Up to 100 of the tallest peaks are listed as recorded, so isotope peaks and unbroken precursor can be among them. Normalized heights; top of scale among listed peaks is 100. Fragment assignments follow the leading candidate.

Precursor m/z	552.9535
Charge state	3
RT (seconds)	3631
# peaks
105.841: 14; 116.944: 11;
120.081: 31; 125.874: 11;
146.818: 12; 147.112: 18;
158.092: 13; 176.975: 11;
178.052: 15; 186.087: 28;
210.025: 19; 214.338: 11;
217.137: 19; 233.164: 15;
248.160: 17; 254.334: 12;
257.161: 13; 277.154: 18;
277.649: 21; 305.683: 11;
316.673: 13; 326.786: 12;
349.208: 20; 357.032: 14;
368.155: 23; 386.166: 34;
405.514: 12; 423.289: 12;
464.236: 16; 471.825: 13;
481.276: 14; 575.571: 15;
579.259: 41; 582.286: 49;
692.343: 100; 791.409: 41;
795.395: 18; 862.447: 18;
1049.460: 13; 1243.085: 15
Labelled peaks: 147.112 -> y1+ +K | 248.160 -> y2+ +T | 349.208 -> y3+ +T | 464.236 -> y4+ +D | 579.259 -> y5+ +D | 692.343 -> y6+ +I | 791.409 -> y7+ +V | 862.447 -> y8+ +A | 386.166 -> b3+ +QEQ | 582.286 -> b5+ +PV | 795.395 -> b7+ +VN | 368.155 -> b3-H2O+ | 158.092 -> int NA-CO | 186.087 -> int NA | 481.276 -> int PVVNA
Suggested sequence: QEQPVVNAVIDDTTK [firm]
Calculated monoisotopic mass: 1655.8366 Da | Precursor error: +1.2 ppm | Intensity explained: 55% | Cleavages seen: 10 of 14 | Specificity: one end was not made by the enzyme

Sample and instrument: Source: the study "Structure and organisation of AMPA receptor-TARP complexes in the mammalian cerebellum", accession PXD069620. The specimen is from Sus scrofa domesticus. Synaptosomes were solubilised in digitonin or LMNG, with optional anti-GluA2 pre-depletion, then GluA4 complexes were purified by nanobody. Eluates were reduced, alkylated and trypsin-digested, then desalted on stage tips. Nano-LC C18 Q Exactive Plus DDA top15; MaxQuant LFQ/iBAQ. Conditions of this sample: material: cerebellar synaptosome AMPA receptor complexes; treatment: GluA4 nanobody (Nb74) pull-down. Proteolysis: trypsin. Instrument: Q Exactive Plus, HCD.